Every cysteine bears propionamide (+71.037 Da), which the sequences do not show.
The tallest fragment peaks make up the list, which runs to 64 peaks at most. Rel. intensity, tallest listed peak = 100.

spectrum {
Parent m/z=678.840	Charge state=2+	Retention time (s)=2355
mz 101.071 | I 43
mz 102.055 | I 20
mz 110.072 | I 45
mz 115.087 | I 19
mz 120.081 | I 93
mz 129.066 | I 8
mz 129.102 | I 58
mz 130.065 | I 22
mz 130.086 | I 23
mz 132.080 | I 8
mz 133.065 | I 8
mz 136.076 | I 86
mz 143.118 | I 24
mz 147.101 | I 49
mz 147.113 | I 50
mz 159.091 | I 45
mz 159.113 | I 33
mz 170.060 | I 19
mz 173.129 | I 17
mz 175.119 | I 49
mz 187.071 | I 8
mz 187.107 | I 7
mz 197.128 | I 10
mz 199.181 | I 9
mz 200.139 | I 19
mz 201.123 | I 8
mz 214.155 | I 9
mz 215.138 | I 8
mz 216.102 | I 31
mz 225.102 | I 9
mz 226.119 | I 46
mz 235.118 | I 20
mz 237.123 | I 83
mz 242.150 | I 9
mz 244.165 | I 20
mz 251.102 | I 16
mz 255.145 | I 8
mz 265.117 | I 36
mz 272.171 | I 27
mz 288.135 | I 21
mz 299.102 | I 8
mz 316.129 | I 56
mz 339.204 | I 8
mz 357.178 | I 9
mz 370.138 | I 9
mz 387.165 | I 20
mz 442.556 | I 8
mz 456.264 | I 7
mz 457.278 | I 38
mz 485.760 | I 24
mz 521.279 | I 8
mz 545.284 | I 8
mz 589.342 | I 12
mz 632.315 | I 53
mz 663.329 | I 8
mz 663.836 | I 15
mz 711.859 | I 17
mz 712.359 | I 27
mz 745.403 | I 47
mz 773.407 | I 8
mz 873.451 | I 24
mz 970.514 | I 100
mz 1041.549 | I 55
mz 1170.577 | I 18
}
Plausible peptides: {"WEAPQISCVPR": "high, 99%"}
Elemental formula: C60H93N17O17S | Backbone bonds with an ion: 9 of 10 | Species: Homo sapiens | Precursor neutral mass: 1355.665 Da | Residues whose order the peaks leave open: C8-V9
Peak identities:
  101.071 Imm-Q
  102.055 Imm-E
  159.091 Imm-W
  175.119 y1
  255.145 y2-NH3
  272.171 y2
  288.135 a2
  316.129 b2
  339.204 PQI internal
  387.165 b3
  485.760 y8 2+
  521.279 y9 2+
  545.284 y4
  632.315 y5
  745.403 y6
  873.451 y7
  970.514 y8
  1041.549 y9
  1170.577 y10

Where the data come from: The biological source of the sample is Homo sapiens. The sample: material: brain tissue, Brodmann area 39; extract: sarkosyl-insoluble fraction; clinical group: progressive supranuclear palsy. Proteins were proteolysed with trypsin. Instrument and fragmentation method: Q Exactive HF, HCD.